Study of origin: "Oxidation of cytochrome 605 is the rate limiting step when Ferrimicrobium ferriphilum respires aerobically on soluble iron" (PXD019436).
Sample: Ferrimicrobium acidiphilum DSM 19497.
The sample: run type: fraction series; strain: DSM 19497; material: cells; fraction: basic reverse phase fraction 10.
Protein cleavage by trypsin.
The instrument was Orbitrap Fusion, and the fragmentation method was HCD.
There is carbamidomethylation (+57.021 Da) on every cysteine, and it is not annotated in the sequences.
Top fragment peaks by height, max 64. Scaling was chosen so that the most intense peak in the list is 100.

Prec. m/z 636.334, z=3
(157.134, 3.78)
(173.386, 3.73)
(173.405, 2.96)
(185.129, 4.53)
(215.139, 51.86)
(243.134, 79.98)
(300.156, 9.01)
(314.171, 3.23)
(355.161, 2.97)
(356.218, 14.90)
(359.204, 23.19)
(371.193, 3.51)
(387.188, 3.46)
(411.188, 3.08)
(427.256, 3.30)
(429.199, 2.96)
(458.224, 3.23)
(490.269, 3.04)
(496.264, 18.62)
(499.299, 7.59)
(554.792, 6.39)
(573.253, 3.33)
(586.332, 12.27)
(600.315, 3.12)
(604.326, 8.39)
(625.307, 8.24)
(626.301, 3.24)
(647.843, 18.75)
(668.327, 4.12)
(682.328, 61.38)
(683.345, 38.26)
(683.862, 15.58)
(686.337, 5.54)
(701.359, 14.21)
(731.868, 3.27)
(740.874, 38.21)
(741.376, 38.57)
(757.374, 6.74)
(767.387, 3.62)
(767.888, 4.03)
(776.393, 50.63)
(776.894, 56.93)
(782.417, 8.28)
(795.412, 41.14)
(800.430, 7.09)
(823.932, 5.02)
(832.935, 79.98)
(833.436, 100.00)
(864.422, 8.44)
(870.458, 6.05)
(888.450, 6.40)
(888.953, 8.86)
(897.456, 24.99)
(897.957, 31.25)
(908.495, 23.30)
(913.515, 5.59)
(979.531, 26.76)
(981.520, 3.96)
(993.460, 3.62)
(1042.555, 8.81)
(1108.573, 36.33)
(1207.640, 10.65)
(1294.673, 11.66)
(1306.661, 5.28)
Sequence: IELADASVEALLGEHPSR
Match probability: 0.99
Elemental formula: C82H135N23O29; Monoisotopic mass: 1905.9796 Da; Backbone bonds with an ion: 14 of 17; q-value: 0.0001; Protein: Phosphoribosylformylglycinamidine synthase subunit PurL (purL, A0A0D8FVE9); Residues: 659-676; Organism: Ferrimicrobium acidiphilum; Order not shown by the fragments: D5-A6, P16-R18
Peak annotations:
(157.134, 3.78) "int LA-CO"
(173.386, 3.73) "?"
(173.405, 2.96) "?"
(185.129, 4.53) "int LA"
(215.139, 51.86) "a2"
(243.134, 79.98) "b2"
(300.156, 9.01) "int LAD"
(314.171, 3.23) "int ELA"
(355.161, 2.97) "?"
(356.218, 14.90) "b3"
(359.204, 23.19) "y3"
(371.193, 3.51) "int LADA"
(387.188, 3.46) "int ASVE"
(411.188, 3.08) "?"
(427.256, 3.30) "b4"
(429.199, 2.96) "int ELAD"
(458.224, 3.23) "?"
(490.269, 3.04) "y9++"
(496.264, 18.62) "y4"
(499.299, 7.59) "?"
(554.792, 6.39) "y10++"
(573.253, 3.33) "?"
(586.332, 12.27) "?"
(600.315, 3.12) "?"
(604.326, 8.39) "y11++"
(625.307, 8.24) "y5"
(626.301, 3.24) "?"
(647.843, 18.75) "y12++"
(668.327, 4.12) "?"
(682.328, 61.38) "y6"
(683.345, 38.26) "?"
(683.862, 15.58) "?"
(686.337, 5.54) "?"
(701.359, 14.21) "?"
(731.868, 3.27) "y14-H2O++"
(740.874, 38.21) "y14++"
(741.376, 38.57) "y14++ iso1"
(757.374, 6.74) "?"
(767.387, 3.62) "y15-H2O++"
(767.888, 4.03) "y15-H2O++ iso1"
(776.393, 50.63) "y15++"
(776.894, 56.93) "y15++ iso1"
(782.417, 8.28) "?"
(795.412, 41.14) "y7"
(800.430, 7.09) "?"
(823.932, 5.02) "y16-H2O++"
(832.935, 79.98) "y16++"
(833.436, 100.00) "y16++ iso1"
(864.422, 8.44) "?"
(870.458, 6.05) "?"
(888.450, 6.40) "y17-H2O++"
(888.953, 8.86) "y17-H2O++ iso1"
(897.456, 24.99) "y17++"
(897.957, 31.25) "y17++ iso1"
(908.495, 23.30) "y8"
(913.515, 5.59) "?"
(979.531, 26.76) "y9"
(981.520, 3.96) "?"
(993.460, 3.62) "?"
(1042.555, 8.81) "?"
(1108.573, 36.33) "y10"
(1207.640, 10.65) "y11"
(1294.673, 11.66) "y12"
(1306.661, 5.28) "?"
Probable co-eluting peptide: TYVHVTVLEYDSGGPLR (3+, m/z 635.99): y5 499.299, y6 586.332, b5 600.315, b6 701.359, b7 800.430, y8 864.422, b8 913.515, y9 993.460, b9 1042.555, y12 1306.661